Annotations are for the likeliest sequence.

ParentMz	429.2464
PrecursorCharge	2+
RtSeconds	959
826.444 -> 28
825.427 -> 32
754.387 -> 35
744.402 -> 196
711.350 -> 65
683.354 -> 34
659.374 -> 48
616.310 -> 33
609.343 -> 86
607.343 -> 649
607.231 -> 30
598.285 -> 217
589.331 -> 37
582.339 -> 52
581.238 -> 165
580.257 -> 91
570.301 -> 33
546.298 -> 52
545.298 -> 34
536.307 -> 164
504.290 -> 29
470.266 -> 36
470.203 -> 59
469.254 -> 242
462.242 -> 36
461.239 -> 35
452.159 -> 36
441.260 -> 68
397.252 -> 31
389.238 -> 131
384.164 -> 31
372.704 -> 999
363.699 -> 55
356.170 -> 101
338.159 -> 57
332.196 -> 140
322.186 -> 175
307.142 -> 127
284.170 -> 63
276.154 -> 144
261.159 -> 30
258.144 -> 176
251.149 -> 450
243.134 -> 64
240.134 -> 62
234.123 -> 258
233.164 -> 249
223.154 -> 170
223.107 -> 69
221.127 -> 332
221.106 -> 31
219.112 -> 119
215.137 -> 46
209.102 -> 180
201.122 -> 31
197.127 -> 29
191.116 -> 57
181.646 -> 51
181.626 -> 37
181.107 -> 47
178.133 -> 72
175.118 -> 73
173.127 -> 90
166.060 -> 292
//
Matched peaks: y2 (276.154); y3 (389.238); y4 (536.307); y5 (607.343); y6 (744.402); y6++ (372.704); b2 (251.149); b3 (322.186); b4 (469.254); b5 (582.339); y2-H2O (258.144); y5-H2O (589.331); y6-H2O++ (363.699); a2 (223.154); a4 (441.260); internal-HA-CO (181.107); internal-AF-CO (191.116); internal-HA (209.102); internal-LE-CO (215.137); internal-AF (219.112); internal-FL-CO (233.164); internal-LE (243.134); internal-FL (261.159); internal-AFL (332.196); internal-HAF (356.170); internal-AFLE (461.239)
Candidates: {"IHAFLEK": "near certain, 99%"}
PTMs: none
Theoretical neutral mass: 856.4807 Da
Precursor error: -2.8 ppm
Intensity explained: 62%
From protein: Chromatin structure-remodeling complex protein RSC8 (RSC8, P43609)
Residues: 156-162
Measured neutral mass: 856.478 Da
Order taken from the database: E6-K7

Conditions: Source organism: Saccharomyces cerevisiae. Conditions of this sample: strain: BY4741; material: isolated vacuoles; genotype: vps35 deletion; time: stationary phase. For digestion, trypsin was used. MS2 spectra: HCD, acquired on Orbitrap Eclipse.